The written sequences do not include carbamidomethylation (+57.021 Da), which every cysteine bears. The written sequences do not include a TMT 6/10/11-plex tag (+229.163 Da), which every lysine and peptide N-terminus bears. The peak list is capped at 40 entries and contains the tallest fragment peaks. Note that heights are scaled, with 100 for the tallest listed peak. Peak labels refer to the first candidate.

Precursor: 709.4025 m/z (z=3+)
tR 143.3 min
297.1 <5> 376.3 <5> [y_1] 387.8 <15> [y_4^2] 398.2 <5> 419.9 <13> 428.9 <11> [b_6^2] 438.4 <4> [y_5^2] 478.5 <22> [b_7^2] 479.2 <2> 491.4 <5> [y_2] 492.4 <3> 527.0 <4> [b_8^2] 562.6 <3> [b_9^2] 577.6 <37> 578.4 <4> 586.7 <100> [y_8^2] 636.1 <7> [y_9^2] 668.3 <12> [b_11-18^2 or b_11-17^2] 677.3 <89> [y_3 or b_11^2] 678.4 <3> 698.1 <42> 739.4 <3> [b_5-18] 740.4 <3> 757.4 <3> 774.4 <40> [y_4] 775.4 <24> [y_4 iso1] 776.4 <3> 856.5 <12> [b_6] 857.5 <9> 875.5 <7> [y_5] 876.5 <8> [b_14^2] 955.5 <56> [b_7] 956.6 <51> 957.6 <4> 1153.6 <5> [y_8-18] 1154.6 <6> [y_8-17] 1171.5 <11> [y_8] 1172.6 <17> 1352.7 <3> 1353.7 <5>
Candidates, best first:
#1 IEPSTVVPAQTPWDK: firm
Mods: only the fixed ones
Mass error: +1.5 ppm
Matched intensity: 68%
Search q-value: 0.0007
Protein's organism: Homo sapiens
Neutral mass: 2125.186 Da
Order taken from the database: I1-V6, P12-W13

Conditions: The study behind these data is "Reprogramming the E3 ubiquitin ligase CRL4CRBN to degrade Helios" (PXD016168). The biological material was derived from Homo sapiens. Experimental condition: run type: fraction series; strain: Jurkat; material: cells; health: T-cell acute lymphoblastic leukemia cell line; time: 4 hours; tmt channels: vehicle (DMSO) x3, ALV1 1 µM, ALV2 1 µM; fraction: 5. The proteins had been digested by trypsin. Measured on Orbitrap Fusion Lumos (CID). Fragment masses are of low resolution, good to about 0.5 m/z.